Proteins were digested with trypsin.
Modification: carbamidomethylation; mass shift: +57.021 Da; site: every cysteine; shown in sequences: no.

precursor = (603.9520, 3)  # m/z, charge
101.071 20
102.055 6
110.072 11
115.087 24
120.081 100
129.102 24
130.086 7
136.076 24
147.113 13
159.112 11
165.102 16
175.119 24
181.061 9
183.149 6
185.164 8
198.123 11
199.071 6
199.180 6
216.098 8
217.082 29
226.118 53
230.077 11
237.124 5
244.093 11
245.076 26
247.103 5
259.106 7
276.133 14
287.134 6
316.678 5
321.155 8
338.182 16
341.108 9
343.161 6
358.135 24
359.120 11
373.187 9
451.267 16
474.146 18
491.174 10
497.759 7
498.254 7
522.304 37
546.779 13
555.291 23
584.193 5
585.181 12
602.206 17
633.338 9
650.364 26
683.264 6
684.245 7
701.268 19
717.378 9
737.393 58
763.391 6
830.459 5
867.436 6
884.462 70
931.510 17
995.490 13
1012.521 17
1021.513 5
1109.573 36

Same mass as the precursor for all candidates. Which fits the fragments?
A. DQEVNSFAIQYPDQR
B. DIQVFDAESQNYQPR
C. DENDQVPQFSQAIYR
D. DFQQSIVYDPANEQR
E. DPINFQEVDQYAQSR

Candidate C.

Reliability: firm
Fragment matches: {"101.07": "immonium Q", "102.06": "immonium E", "120.08": "immonium F", "136.08": "immonium Y", "175.12": "y1", "198.12": "internal PQ-28", "216.10": "internal SQ", "217.08": "a2", "226.12": "internal PQ", "230.08": "internal ND", "244.09": "internal EN", "245.08": "b2", "276.13": "internal QF", "287.13": "internal SQA", "321.16": "y2-17", "338.18": "y2", "341.11": "b3-18", "343.16": "internal DQV", "358.14": "internal NDQ", "359.12": "b3", "373.19": "internal PQF", "451.27": "y3", "474.15": "b4", "497.76": "y8-18^2", "498.25": "y8-17^2", "522.30": "y4", "546.78": "y9-17^2", "555.29": "y9^2", "584.19": "b5-18", "585.18": "b5-17", "602.21": "b5", "633.34": "y5-17", "650.36": "y5", "683.26": "b6-18", "684.25": "b6-17", "701.27": "b6", "737.39": "y6", "867.44": "y7-17", "884.46": "y7", "995.49": "y8-17", "1012.52": "y8", "1109.57": "y9"}